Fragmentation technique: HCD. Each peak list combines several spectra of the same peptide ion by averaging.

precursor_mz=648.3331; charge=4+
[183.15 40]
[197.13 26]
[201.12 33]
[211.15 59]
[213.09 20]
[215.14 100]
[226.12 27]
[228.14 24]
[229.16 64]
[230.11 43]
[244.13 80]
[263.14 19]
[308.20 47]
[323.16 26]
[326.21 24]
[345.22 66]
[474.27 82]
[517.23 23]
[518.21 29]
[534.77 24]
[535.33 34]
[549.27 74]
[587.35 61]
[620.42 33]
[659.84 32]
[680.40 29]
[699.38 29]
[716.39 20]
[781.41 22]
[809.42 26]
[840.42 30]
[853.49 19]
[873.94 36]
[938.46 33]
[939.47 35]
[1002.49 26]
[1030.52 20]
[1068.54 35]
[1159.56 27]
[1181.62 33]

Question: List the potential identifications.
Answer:
* PASRDELAVELHIEGEEQLEGLR | 0.99

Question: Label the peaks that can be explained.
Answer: 228.14: a3+, 345.22: y3+, 474.27: y4+, 534.77: b10++, 587.35: y5+, 659.84: b12++, 716.39: b13++, 809.42: b15++, 840.42: b8+, 873.94: b16++, 938.46: b17++, 1002.49: b18++, 1030.52: y9+, 1068.54: b10+, 1159.56: y10+, 1181.62: b11+